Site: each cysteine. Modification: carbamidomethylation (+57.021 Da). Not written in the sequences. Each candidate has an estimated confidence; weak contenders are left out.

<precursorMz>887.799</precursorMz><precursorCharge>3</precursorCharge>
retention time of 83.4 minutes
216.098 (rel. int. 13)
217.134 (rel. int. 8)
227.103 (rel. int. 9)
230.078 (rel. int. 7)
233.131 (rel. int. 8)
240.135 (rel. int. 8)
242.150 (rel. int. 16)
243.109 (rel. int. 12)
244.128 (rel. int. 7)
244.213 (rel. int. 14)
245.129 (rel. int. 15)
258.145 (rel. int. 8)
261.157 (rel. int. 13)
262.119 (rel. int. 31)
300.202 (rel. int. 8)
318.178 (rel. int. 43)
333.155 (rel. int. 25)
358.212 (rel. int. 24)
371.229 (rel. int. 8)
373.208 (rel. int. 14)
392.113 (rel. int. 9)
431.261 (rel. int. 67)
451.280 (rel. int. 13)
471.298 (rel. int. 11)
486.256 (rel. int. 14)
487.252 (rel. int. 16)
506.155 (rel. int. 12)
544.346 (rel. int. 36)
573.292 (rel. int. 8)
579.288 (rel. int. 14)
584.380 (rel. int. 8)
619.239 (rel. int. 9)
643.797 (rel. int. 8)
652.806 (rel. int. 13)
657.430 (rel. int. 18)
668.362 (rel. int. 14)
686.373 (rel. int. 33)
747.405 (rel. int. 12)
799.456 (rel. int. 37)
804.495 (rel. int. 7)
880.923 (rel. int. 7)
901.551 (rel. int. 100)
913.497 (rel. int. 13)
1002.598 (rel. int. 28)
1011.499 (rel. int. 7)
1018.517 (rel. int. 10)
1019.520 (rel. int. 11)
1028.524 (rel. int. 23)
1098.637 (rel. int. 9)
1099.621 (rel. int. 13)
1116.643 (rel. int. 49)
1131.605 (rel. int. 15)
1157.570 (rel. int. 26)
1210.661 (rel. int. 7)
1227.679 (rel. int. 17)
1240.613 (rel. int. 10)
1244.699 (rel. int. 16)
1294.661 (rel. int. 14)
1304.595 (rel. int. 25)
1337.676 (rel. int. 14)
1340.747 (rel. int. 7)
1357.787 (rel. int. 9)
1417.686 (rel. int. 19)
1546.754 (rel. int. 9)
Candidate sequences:
#1 KELDSLLNDEM(ox)LQNTPFLILGNK [almost certain]
Mods: oxidation on M11 | Molecular formula: C117H193N29O39S | Calculated monoisotopic mass: 2660.3731 Da | Order not fixed by the main ion series: K1-E2, N22-K23
Peaks accounted for: 216.10 [int NT], 217.13 [int PF-28], 230.08 [int ND], 240.14 [b2-18], 242.15 [int LQ], 243.11 [int QN], 244.13 [y2-17], 245.13 [int PF], 258.15 [b2], 261.16 [y2], 318.18 [y3], 358.21 [int PFL], 371.23 [b3], 392.11 [int DEM(ox)], 431.26 [y4], 451.28 [y8^2+], 471.30 [int PFLI], 486.26 [b4], 506.16 [int NDEM(ox)], 544.35 [y5], 573.29 [b5], 579.29 [b10^2+], 584.38 [int PFLIL], 643.80 [b11-18^2+], 652.81 [b11^2+], 657.43 [y6], 668.36 [b6-18], 686.37 [b6], 799.46 [b7], 804.50 [y7], 880.92 [b15^2+], 901.55 [y8], 913.50 [b8], 1002.60 [y9], 1011.50 [b9-17], 1028.52 [b9], 1098.64 [y10-18], 1099.62 [y10-17], 1116.64 [y10], 1157.57 [b10], 1227.68 [y11-17], 1240.61 [b11-64], 1244.70 [y11], 1304.60 [b11], 1340.75 [y12-17], 1357.79 [y12], 1417.69 [b12]

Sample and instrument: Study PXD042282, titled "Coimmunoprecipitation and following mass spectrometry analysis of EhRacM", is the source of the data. The sample under study is from Entamoeba histolytica HM-1:IMSS. Sample conditions: strain: HM-1:IMSS; material: trophozoites; genotype: HA-EhRacM overexpression; treatment: DSP crosslinking; medium: BIS medium; extract: anti-HA co-immunoprecipitation eluate. Cleavage enzyme: trypsin. The measurements were made on Orbitrap Fusion Lumos.